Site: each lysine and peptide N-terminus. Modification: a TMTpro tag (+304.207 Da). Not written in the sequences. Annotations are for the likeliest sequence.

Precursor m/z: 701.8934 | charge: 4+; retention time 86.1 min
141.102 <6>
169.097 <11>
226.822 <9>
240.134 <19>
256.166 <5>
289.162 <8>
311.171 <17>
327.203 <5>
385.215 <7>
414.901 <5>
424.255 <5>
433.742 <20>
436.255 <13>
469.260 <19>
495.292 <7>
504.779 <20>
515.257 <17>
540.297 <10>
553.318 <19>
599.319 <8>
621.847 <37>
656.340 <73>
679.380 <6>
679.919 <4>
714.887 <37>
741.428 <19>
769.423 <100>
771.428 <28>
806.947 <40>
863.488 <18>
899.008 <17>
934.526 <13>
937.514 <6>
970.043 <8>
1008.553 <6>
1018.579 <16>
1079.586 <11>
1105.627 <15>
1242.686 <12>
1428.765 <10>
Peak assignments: {"y2 +NR": 289.162, "y4 +PE": 515.257, "y7 +SAK": 1105.627, "y7++": 553.318, "y8 +H": 1242.686, "y8++": 621.847, "y8+++": 414.901, "y9 +W": 1428.765, "y9++": 714.887, "y10++ +I": 771.428, "y11++ +A": 806.947, "y12++ +I": 863.488, "y13++ +A": 899.008, "y14++ +A": 934.526, "y15++ +A": 970.043, "y16+++ +P": 679.380, "b1 +M": 436.255, "b2 +Y": 599.319, "b3 +G": 656.340, "b4 +L": 769.423, "b6 +PA": 937.514, "b7 +A": 1008.553, "b8 +A": 1079.586, "a4": 741.428, "int. PA-CO": 141.102, "int. PA": 169.097, "int. PAA": 240.134, "int. AAI": 256.166, "int. PAAA": 311.171, "int. AAAI": 327.203, "int. PAAAI": 424.255, "int. PAAAIA": 495.292}
Best match: MYGLPAAAIAIWHSAKPENR
Estimated probability: 99%
Other candidates: -
Chemical formula: C116[13C]14H204N30[15N]4O32S | Calculated mass: 2803.5453 Da | Precursor mass error: -0.3 ppm | Intensity explained: 85% | Bond coverage: 15 of 19 | Measured neutral mass: 2803.544 Da | Stretches of unproven order: S14-K16, P17-E18, N19-R20

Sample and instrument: Protease used: trypsin. The instrument in this experiment was Orbitrap Fusion Lumos.